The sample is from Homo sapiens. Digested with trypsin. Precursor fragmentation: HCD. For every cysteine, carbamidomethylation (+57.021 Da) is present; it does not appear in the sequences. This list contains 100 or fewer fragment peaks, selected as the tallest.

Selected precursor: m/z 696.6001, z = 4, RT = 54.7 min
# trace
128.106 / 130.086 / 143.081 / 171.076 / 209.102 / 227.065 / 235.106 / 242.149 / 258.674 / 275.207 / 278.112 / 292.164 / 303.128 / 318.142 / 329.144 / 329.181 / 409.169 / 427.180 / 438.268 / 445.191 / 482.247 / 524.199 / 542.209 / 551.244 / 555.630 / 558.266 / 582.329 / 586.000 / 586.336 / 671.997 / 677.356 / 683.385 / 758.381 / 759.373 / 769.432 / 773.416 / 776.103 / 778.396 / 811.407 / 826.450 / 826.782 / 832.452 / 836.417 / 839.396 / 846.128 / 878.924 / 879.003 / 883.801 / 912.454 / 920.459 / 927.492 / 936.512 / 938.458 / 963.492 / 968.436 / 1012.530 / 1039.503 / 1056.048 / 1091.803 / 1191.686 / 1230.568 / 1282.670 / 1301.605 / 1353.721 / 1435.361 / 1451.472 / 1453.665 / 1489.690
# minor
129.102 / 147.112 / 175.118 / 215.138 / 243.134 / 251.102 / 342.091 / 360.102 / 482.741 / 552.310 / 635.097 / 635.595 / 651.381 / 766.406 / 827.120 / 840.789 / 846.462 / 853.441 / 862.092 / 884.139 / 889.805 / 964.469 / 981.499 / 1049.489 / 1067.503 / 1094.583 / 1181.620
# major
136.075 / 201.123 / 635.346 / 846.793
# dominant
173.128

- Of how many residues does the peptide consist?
  The peptide has 25 residues.

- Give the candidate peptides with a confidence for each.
  SLEDDISLAHSVYATSLQSDVNYKK (99%)

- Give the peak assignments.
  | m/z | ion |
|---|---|
| 129.102 | y1-H2O |
| 130.086 | y1-NH3 |
| 136.075 | imm Y |
| 147.112 | y1 |
| 173.128 | a2 |
| 201.123 | b2 |
| 209.102 | internal AH |
| 215.138 | internal LE-CO |
| 235.106 | internal YA |
| 242.149 | internal LQ |
| 243.134 | internal LE |
| 275.207 | y2 |
| 278.112 | internal NY |
| 292.164 | internal YK |
| 329.144 | internal DVN |
| 329.181 | internal SLQ |
| 342.091 | internal EDD-H2O |
| 360.102 | internal EDD |
| 427.180 | b4-H2O |
| 438.268 | y3 |
| 445.191 | b4 |
| 482.247 | y8-H2O^2 |
| 482.741 | y8-NH3^2 |
| 542.209 | b5-H2O |
| 552.310 | y4 |
| 651.381 | y5 |
| 677.356 | y12^2 |
| 766.406 | y6 |
| 836.417 | y7-NH3 |
| 853.441 | y7 |
| 920.459 | y16^2 |
| 963.492 | y8-H2O |
| 964.469 | y8-NH3 |
| 981.499 | y8 |
| 1012.530 | y18^2 |
| 1056.048 | y19^2 |
| 1094.583 | y9 |
| 1181.620 | y10 |
| 1282.670 | y11 |
| 1353.721 | y12 |